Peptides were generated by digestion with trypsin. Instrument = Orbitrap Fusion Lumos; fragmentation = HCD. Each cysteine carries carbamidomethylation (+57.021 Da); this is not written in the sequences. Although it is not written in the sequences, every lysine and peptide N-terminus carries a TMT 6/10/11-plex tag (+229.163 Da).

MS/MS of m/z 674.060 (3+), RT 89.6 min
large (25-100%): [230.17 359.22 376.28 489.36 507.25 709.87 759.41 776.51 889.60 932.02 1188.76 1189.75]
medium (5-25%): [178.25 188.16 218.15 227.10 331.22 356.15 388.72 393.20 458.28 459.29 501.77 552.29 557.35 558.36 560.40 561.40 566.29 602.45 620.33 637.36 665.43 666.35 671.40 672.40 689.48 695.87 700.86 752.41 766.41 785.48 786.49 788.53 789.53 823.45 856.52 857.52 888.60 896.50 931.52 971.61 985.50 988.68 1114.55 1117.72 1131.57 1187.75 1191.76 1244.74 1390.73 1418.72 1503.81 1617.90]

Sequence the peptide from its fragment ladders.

The precursor is at m/z 674.060, its charge is 3+, and its neutral mass is 2019.158 Da.

For the y series, read from the C-terminus and start from water plus a proton (19.018):
y1 376.28: +357.26 = K(+229.16)
y2 489.36: +113.08 = L/I
y3 602.45: +113.09 = L/I
y4 689.48: +87.03 = S
y5 776.51: +87.03 = S
y6 889.60: +113.09 = L/I
y 1244.74: +355.14 = an unresolved gap
Subtracting the last y ion from MH+: 775.43 = an unresolved gap

Beginning at a proton (1.007), read the b ions from the N-terminus:
b1 393.20: +392.19 = M(+31.99) with the terminal +229.16
b2 507.25: +114.05 = N
b3 620.33: +113.08 = L/I
b 1131.57: +511.24 = an unresolved gap
b 1418.72: +287.15 = a gap, perhaps M + R
From: last b ion; to: whole peptide (MH+ - H2O); difference: 583.43 = an unresolved gap

The complement of y 1244.74 lies 156.10 from b 620.33: R

Partial sequence: M(diox)NLR{355.14}LSSLLK. L is written for L/I.

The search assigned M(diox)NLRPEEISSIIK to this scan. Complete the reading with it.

Gap 355.14 -> PEE (355.138)
The peptide's calculated mass is 2019.144 Da.

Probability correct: 0.90
Annotation:
| m/z | ion |
|---|---|
| 376.28 | y1 |
| 489.36 | y2 |
| 602.45 | y3 |
| 689.48 | y4 |
| 776.51 | y5 |
| 889.60 | y6 |
| 1244.74 | y9 |
| 393.20 | b1 |
| 507.25 | b2 |
| 620.33 | b3 |
| 388.72 | b4++ |
| 501.77 | b6++ |
| 1131.57 | b7 |
| 566.29 | b7++ |
| 666.35 | b9++ |
| 1418.72 | b10 |
| 709.87 | b10++ |
| 766.41 | b11++ |
| 759.41 | b4-NH3 |
| 985.50 | b6-NH3 |
| 1114.55 | b7-NH3 |
| 700.86 | b10-H2O++ |
| 1390.73 | a10 |
| 356.15 | internal PEE |
| 230.17 | cleaved tag |